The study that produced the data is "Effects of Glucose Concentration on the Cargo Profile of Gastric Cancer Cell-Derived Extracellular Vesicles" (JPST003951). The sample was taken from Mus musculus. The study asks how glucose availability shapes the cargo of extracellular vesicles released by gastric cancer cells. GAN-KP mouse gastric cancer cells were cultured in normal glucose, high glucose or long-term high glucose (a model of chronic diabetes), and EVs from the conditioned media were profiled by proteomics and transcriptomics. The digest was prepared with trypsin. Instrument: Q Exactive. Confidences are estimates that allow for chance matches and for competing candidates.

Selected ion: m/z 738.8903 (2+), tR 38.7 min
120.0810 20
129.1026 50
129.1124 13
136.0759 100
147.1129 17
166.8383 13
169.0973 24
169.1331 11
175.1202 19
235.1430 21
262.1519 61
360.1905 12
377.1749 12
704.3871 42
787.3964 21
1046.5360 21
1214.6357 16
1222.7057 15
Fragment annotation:
imm Y: 136.0759
y_2: 262.1519
y_6: 704.3871
int(PA): 169.0973
y_9: 1046.5360
a_2: 235.1430
y_1: 175.1202
y_11: 1214.6357
imm R: 129.1124
y_3: 377.1749
b_3: 360.1905
Shortlist: {"VYPANEVTLLDSR": "almost certain, 99%"}
Mods: none
Elemental formula: C65H105N17O22
Calculated monoisotopic mass: 1475.7620 Da
Mass error: +2.7 ppm
Explained intensity: 70%
Bonds covered: 7 of 12
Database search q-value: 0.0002
Source protein: Ephrin type-A receptor 4 (Epha4, Q03137)
Location: 25-37